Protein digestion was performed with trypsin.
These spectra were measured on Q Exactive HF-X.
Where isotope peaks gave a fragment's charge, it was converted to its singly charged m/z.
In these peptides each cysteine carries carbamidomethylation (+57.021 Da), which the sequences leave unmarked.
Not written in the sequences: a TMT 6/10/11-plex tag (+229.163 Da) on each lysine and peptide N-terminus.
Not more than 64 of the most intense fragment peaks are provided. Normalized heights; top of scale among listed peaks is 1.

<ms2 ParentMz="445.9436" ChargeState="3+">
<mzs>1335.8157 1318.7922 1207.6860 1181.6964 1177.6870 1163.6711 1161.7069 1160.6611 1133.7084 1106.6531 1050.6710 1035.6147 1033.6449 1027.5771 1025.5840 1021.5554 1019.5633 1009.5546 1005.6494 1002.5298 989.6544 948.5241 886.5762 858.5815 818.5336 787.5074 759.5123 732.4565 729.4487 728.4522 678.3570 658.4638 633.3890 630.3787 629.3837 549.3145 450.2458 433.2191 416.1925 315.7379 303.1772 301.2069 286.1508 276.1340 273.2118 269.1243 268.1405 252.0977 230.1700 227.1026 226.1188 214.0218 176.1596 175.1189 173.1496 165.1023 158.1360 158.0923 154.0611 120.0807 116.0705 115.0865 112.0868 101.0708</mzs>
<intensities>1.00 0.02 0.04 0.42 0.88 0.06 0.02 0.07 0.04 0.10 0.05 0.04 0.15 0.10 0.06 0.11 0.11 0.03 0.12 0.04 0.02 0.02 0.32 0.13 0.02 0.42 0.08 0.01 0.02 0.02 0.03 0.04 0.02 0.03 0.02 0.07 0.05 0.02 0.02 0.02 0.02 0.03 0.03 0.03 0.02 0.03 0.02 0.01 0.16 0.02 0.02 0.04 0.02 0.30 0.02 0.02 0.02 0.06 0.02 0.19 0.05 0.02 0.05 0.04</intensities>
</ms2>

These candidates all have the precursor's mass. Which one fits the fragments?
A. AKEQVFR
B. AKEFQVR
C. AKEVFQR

(C)

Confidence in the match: 99%
What each peak is: 101.0708 -> immonium Q; 112.0868 -> immonium R-NH3; 120.0807 -> immonium F; 158.0923 -> y1-NH3+; 175.1189 -> y1+; 230.1700 -> cleaved tag; 273.2118 -> a1+; 286.1508 -> y2-NH3+; 301.2069 -> b1+; 303.1772 -> y2+; 433.2191 -> y3-NH3+; 450.2458 -> y3+; 549.3145 -> y4+; 658.4638 -> b2+; 678.3570 -> y5+; 759.5123 -> a3+; 787.5074 -> b3+; 858.5815 -> a4+; 886.5762 -> b4+; 1005.6494 -> a5+; 1033.6449 -> b5+; 1035.6147 -> y6+; 1133.7084 -> a6+; 1161.7069 -> b6+; 1335.8157 -> precursor+